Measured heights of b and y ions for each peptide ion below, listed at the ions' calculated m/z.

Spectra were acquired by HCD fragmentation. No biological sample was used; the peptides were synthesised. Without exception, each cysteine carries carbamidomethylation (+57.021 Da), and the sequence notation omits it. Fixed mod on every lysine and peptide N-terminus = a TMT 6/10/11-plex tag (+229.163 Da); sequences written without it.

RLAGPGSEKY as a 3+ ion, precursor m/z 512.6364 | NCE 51
182.08 (11%)(y(1)) 193.64 (100%)(b(1) 2+)
314.21 (15%)(b(4) 2+) 362.74 (22%)(b(5) 2+)
386.27 (78%)(b(1)) 391.25 (11%)(b(6) 2+)
434.76 (14%)(b(7) 2+) 499.36 (17%)(b(2))
539.34 (84%)(y(2)) 570.39 (29%)(b(3))
627.41 (26%)(b(4)) 668.38 (27%)(y(3))
755.41 (22%)(y(4)) 781.49 (13%)(b(6))
812.44 (60%)(y(5)) 868.52 (19%)(b(7))
909.49 (15%)(y(6)) 997.56 (37%)(b(8))

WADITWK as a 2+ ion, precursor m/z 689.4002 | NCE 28
376.28 (30%)(y(1)) 416.25 (35%)(b(1))
487.29 (23%)(b(2)) 562.36 (22%)(y(2))
602.31 (100%)(b(3)) 663.40 (32%)(y(3))
715.40 (24%)(b(4)) 776.49 (74%)(y(4))
816.45 (16%)(b(5)) 891.51 (17%)(y(5))
962.55 (28%)(y(6)) 1002.52 (6%)(b(6))

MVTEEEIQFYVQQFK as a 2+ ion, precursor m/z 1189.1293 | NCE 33
361.21 (54%)(b(1)) 376.28 (77%)(y(1))
460.28 (60%)(b(2)) 523.34 (55%)(y(2))
561.33 (27%)(b(3)) 651.40 (51%)(y(3))
690.37 (39%)(b(4)) 779.46 (45%)(y(4))
819.41 (52%)(b(5)) 878.53 (36%)(y(5))
948.45 (100%)(b(6)) 1041.59 (31%)(y(6))
1061.54 (54%)(b(7)) 1188.66 (33%)(y(7))
1316.72 (13%)(y(8)) 1336.67 (29%)(b(9))
1429.80 (10%)(y(9)) 1499.73 (8%)(b(10))

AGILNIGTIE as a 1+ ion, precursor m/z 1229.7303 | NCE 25
301.21 (7%)(b(1)) 358.23 (4%)(b(2))
471.31 (33%)(b(3)) 532.30 (5%)(y(5))
584.40 (44%)(b(4)) 698.44 (56%)(b(5))
811.52 (100%)(b(6)) 868.55 (33%)(b(7))
969.59 (47%)(b(8)) 1082.68 (68%)(b(9))

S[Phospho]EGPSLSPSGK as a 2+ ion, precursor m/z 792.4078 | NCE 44
376.28 (38%)(y(1)) 397.17 (15%)(b(1))
433.30 (35%)(y(2)) 520.33 (16%)(y(3))
526.21 (5%)(b(2)) 583.23 (8%)(b(3))
617.38 (100%)(y(4)) 704.41 (39%)(y(5))
817.50 (8%)(y(6)) 904.53 (4%)(y(7))
1001.58 (5%)(y(8)) 1058.60 (5%)(y(9))

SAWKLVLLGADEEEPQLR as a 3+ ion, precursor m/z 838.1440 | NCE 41
175.12 (36%)(y(1)) 288.20 (9%)(y(2))
317.20 (19%)(b(1)) 388.24 (23%)(b(2))
466.29 (77%)(b(4) 2+) 513.31 (88%)(y(4))
522.83 (93%)(b(5) 2+) 572.37 (100%)(b(6) 2+)
574.32 (18%)(b(3)) 628.91 (52%)(b(7) 2+)
642.36 (24%)(y(5)) 685.45 (16%)(b(8) 2+)
713.96 (10%)(b(9) 2+) 749.48 (4%)(b(10) 2+)
771.40 (14%)(y(6)) 806.99 (17%)(b(11) 2+)
871.52 (11%)(b(12) 2+) 900.44 (35%)(y(7))
931.58 (6%)(b(4)) 936.04 (7%)(b(13) 2+)
1000.56 (6%)(b(14) 2+) 1015.47 (7%)(y(8))
1044.66 (5%)(b(5)) 1086.51 (7%)(y(9))
1143.53 (28%)(y(10)) 1143.73 (2%)(b(6))
1256.61 (14%)(y(11)) 1369.70 (10%)(y(12))
1468.76 (6%)(y(13))

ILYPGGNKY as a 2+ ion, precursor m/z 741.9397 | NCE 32
343.25 (35%)(b(1)) 432.74 (4%)(y(6) 2+)
456.34 (50%)(b(2)) 514.27 (2%)(y(7) 2+)
539.34 (4%)(y(2)) 619.40 (48%)(b(3))
651.40 (6%)(b(8) 2+) 653.38 (3%)(y(3))
710.40 (5%)(y(4)) 767.42 (9%)(y(5))
773.48 (2%)(b(5)) 864.48 (100%)(y(6))
944.54 (2%)(b(7)) 1027.54 (25%)(y(7))
1140.63 (23%)(y(8))

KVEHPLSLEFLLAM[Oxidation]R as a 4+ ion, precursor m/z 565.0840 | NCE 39
175.12 (4%)(y(1)) 318.20 (5%)(b(4) 3+)
322.15 (1%)(y(2)) 343.75 (1%)(b(2) 2+)
350.56 (3%)(b(5) 3+) 388.25 (4%)(b(6) 3+)
393.19 (11%)(y(3)) 408.27 (26%)(b(3) 2+)
417.26 (13%)(b(7) 3+) 454.96 (1%)(b(8) 3+)
476.80 (100%)(b(4) 2+) 497.97 (7%)(b(9) 3+)
506.28 (14%)(y(4)) 525.33 (6%)(b(5) 2+)
546.99 (1%)(b(10) 3+) 581.87 (12%)(b(6) 2+)
619.36 (7%)(y(5)) 625.39 (10%)(b(7) 2+)
681.93 (3%)(b(8) 2+) 746.45 (15%)(b(9) 2+)
766.43 (5%)(y(6)) 815.54 (3%)(b(3))
819.98 (2%)(b(10) 2+) 895.47 (2%)(y(7))
952.60 (3%)(b(4)) 1095.59 (2%)(y(9))

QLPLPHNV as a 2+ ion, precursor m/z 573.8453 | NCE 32
232.13 (5%)(y(2)) 358.23 (8%)(b(1))
369.19 (8%)(y(3)) 458.28 (36%)(b(6) 2+)
466.24 (26%)(y(4)) 471.31 (26%)(b(2))
515.31 (26%)(b(7) 2+) 568.37 (6%)(b(3))
676.38 (3%)(y(6)) 681.45 (100%)(b(4))
778.50 (2%)(b(5)) 915.56 (4%)(b(6))